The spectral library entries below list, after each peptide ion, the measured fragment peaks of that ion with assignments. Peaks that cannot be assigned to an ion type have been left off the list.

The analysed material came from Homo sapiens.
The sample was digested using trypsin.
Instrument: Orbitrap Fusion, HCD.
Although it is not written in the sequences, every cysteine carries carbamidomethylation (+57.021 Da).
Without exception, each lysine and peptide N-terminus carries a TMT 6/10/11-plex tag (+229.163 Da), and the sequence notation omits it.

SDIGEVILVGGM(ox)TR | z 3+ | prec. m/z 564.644
1. (158.092 43) (y1-NH3)
2. (175.119 90) (y1)
3. (185.164 89) (int. VI-CO)
4. (187.072 39) (int. GE)
5. (199.180 48) (int. IL-CO)
6. (201.123 19) (int. DI-CO)
7. (213.159 38) (int. VI)
8. (227.174 28) (int. IL)
9. (229.118 25) (int. DI)
10. (230.170 76) (whole tag)
11. (259.140 43) (y2-NH3)
12. (276.166 27) (y2)
13. (317.202 36) (b1)
14. (416.223 75) (y4-CH4SO)
15. (432.228 167) (b2)
16. (473.246 415) (y5-CH4SO)
17. (480.220 40) (y4)
18. (537.243 346) (y5)
19. (545.307 148) (b3)
20. (572.313 390) (y6-CH4SO)
21. (602.331 185) (b4)
22. (636.312 193) (y6)
23. (685.397 328) (y7-CH4SO)
24. (703.379 164) (a5)
25. (731.376 999) (b5)
26. (749.396 112) (y7)
27. (798.481 67) (y8-CH4SO)
28. (802.450 114) (a6)
29. (830.444 617) (b6)
30. (943.526 206) (b7)
31. (1056.603 26) (b8)
P(correct): 99%